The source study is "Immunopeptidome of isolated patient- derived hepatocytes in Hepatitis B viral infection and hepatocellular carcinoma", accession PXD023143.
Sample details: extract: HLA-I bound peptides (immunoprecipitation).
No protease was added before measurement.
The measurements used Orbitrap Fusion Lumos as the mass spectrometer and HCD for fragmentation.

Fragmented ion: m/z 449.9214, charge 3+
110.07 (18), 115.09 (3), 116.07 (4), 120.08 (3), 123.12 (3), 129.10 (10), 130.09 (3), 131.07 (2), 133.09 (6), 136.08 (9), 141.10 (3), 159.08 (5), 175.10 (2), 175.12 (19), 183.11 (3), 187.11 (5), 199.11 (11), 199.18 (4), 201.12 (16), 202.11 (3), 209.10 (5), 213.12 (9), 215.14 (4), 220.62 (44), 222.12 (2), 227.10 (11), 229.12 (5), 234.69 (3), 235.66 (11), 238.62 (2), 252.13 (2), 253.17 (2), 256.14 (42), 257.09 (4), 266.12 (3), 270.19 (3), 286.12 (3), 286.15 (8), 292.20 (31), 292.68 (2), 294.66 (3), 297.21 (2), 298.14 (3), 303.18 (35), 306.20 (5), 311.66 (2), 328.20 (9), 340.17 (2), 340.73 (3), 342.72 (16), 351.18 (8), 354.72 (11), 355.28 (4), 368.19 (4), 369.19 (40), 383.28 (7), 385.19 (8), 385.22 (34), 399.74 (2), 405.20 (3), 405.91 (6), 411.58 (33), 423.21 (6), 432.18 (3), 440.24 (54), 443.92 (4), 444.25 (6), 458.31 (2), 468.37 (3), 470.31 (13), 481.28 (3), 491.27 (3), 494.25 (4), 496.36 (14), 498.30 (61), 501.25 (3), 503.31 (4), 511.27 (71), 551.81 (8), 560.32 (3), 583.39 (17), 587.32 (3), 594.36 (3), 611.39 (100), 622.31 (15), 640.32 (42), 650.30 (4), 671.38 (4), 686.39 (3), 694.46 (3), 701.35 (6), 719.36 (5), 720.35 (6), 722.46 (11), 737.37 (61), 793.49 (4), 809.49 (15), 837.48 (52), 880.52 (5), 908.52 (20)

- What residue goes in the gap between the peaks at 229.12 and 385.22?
  A difference of 156.10 is observed; it matches arginine (R), residue mass 156.10.

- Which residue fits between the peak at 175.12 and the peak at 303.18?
  A difference of 128.06 is observed; it matches glutamine (Q), residue mass 128.06.

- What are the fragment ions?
  b5 611.39
y4 511.27
y6 737.37
b4 498.30
y3 440.24
b7 837.48
y3++ 220.62
y5 640.32
y4++ 256.14
y6++ 369.19
y2 303.18
b3 385.22
y10+++ 411.58
b8 908.52
y1 175.12
H immonium 110.07
a5 583.39
a2 201.12
y5-H2O 622.31
a7 809.49
LRIL internal 496.36
a4 470.31
PE-CO internal 199.11
PE internal 227.10
b6++ 354.72
y9-NH3++ 551.81
y2-NH3 286.15
LRI internal 383.28
y3-NH3 423.21
y6-NH3 720.35
precursor-NH3+++ 444.25
b5++ 306.20
AH internal 209.10
a8 880.52
b2 229.12
y6-H2O 719.36
y4-NH3 494.25
precursor-H2O+++ 443.92
b3-NH3 368.19
y9++ 560.32
HQ internal 266.12
b5-NH3 594.36
b10++ 587.32
PEA internal 298.14
LR internal 270.19
b4-NH3 481.28
y5-H2O++ 311.66

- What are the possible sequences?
  DLRILPEAHQR
Match confidence: 99%
Also possible: none